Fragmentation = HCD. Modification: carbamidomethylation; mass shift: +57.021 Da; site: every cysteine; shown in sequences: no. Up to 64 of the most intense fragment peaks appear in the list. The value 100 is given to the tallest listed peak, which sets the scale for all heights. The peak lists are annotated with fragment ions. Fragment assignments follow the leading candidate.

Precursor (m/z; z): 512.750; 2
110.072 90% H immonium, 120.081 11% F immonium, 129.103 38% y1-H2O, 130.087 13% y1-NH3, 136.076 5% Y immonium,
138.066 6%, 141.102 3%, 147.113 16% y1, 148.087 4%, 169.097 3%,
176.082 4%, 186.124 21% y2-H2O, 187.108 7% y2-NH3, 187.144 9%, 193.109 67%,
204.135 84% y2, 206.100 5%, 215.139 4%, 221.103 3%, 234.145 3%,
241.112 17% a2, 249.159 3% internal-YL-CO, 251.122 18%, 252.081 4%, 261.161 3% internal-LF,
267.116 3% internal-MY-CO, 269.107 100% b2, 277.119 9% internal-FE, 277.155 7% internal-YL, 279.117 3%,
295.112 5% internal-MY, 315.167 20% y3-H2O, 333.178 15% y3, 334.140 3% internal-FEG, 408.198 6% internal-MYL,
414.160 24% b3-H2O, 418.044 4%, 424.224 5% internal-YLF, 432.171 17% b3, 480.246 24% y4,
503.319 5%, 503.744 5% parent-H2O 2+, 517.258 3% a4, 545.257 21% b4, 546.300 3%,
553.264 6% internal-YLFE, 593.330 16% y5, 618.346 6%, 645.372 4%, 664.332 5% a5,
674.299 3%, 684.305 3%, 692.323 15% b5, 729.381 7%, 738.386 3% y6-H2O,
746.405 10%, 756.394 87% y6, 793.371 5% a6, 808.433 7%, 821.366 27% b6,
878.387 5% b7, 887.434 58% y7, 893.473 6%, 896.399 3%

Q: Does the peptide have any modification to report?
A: Nope.

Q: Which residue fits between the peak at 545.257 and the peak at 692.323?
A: The match is phenylalanine (F): gap 147.066, residue mass 147.068.

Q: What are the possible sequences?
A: HMYLFEGK, 0.99